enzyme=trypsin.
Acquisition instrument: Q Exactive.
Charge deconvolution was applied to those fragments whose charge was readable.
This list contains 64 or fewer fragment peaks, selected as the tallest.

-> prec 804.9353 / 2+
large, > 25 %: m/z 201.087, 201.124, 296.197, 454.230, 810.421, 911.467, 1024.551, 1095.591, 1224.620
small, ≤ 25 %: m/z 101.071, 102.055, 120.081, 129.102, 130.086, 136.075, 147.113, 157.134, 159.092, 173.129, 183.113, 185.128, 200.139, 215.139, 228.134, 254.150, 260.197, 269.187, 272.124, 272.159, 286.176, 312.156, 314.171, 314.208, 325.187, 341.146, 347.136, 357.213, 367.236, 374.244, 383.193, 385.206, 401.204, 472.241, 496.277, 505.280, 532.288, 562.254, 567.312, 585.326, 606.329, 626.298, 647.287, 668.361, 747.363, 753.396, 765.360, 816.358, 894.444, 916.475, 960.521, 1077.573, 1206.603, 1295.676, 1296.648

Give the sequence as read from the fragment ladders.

The precursor sits at m/z 804.9353 with charge 2+, so the neutral mass is 1607.856 Da.

We read the y series from the C-terminus, starting from water plus a proton (19.018):
y1 147.113: +128.095 = K
y2 260.197: +113.084 = L/I
y3 374.244: +114.047 = N
y4 505.280: +131.036 = M
y5 606.329: +101.049 = T
y6 753.396: +147.067 = F
y7 810.421: +57.025 = G
y8 911.467: +101.046 = T
y9 1024.551: +113.084 = L/I
y10 1095.591: +71.040 = A
y11 1224.620: +129.029 = E
y12 1295.676: +71.056 = A
Remainder from the last y ion to MH+: 313.19 = a stretch that the mass alone does not identify

b ladder as read from the N-terminus, with a proton (1.007) as the base:
b2 201.124: +200.117 = a mass that would fit L/I + S, or T + V
b3 314.208: +113.084 = L/I
b? 585.326: +271.118 = a mass that would fit D + R

These steps get as far as [200.117 Da]LAEALTGFTMNLK, leaving the gaps open. L is written for L/I.

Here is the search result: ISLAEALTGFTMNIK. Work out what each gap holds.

200.117: IS, 200.116 by calculation
Calculated mass 1607.859 Da; observed 1607.856 Da.

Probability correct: 99%
Peaks accounted for:
ion	m/z
immonium E	102.055
immonium F	120.081
y1-H2O	129.102
y1-NH3	130.086
y1	147.113
int LA-CO	157.134
a2	173.129
b2-H2O	183.113
int LA	185.128
int NI-CO	200.139
int AE	201.087
b2	201.124
int LT	215.139
int NI	228.134
int SLA-H2O	254.150
y2	260.197
int AEA	272.124
int SLA	272.159
int ALT	286.176
b3-H2O	296.197
int LAE	314.171
b3	314.208
int TMN	347.136
y3-NH3	357.213
b4-H2O	367.236
y3	374.244
int LAEA	385.206
int SLAE	401.204
b5-H2O	496.277
y4	505.280
b6-H2O	567.312
b6	585.326
y5	606.329
y6	753.396
y7	810.421
y8-NH3	894.444
y8	911.467
y9	1024.551
y10-H2O	1077.573
y10	1095.591
y11	1224.620
y12	1295.676